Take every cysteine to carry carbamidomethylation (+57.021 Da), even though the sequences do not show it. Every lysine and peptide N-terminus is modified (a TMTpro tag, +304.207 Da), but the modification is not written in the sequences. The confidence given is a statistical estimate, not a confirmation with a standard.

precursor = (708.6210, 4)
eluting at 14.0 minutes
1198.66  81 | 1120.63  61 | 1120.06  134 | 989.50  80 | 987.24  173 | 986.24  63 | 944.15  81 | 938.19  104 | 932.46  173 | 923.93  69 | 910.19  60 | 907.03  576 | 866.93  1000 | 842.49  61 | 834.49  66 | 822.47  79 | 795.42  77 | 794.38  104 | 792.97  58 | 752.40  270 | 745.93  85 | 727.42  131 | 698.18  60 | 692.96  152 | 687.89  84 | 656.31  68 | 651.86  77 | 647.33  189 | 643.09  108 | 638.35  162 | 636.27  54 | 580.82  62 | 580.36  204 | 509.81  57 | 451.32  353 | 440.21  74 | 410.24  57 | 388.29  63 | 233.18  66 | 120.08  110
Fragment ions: 866.93 b12²⁺, 451.32 y1, 752.40 b10²⁺, 580.36 y2, 647.33 b8²⁺, 932.46 b13²⁺, 638.35 b3, 727.42 y3, 120.08 F immonium, 440.21 int DPLN, 923.93 b13-NH3²⁺, 580.82 b7-H2O²⁺
First choice: FADTRPWDPLNDMIQFEK [90%]
Calculated mass: 2830.4609 Da
Backbone bonds with an ion: 8 of 17
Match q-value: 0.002
From protein: Oxysterol-binding protein-related protein 8 (OSBPL8, Q9BZF1)
Location: 745-762
Residues the ladder does not order: F1-D3, T4-D8, P9-L10, N11-D12, I14-Q15

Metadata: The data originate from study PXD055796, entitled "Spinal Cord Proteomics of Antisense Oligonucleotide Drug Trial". The sample is from Homo sapiens. The sample: run type: fraction series; material: spinal cord tissue; extract: high-pH reversed-phase peptide fraction; fraction: 05. Enzymatic digestion was performed using trypsin. Measured on Orbitrap Astral (HCD).